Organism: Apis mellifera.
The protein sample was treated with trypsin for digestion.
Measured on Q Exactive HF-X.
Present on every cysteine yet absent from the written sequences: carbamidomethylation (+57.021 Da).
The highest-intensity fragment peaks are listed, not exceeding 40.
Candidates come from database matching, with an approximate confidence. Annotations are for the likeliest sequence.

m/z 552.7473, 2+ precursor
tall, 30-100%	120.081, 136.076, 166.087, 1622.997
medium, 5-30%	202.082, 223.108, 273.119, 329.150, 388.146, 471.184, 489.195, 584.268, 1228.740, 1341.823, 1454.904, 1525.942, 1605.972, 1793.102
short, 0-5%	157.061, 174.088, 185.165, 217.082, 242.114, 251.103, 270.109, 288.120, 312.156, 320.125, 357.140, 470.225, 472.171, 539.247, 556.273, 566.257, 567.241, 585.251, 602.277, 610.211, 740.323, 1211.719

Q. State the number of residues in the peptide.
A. 10 residues in total.

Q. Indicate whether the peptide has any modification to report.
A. No.

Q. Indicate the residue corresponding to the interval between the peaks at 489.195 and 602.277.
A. Observed 113.082, residue mass 113.084, matched to leucine or isoleucine (L/I).

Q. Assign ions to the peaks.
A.
166.087	y1 +F
329.150	y2 +Y
202.082	b2 +NS
273.119	b3 +A
388.146	b4 +D
489.195	b5 +T
602.277	b6 +I
471.184	b5-H2O
472.171	b5-NH3
584.268	b6-H2O
585.251	b6-NH3
174.088	a2
217.082	int. DT
223.108	int. SY-CO
251.103	int. SY
270.109	int. ADT-H2O
288.120	int. ADT
120.081	immonium F
136.076	immonium Y

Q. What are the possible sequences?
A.
- NSADTISSYF, 99%

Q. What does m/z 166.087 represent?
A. That peak, m/z 166.087, is y1: the last residue (F), charge 1+.

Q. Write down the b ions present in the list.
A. b2, b3, b4, b5 and b6.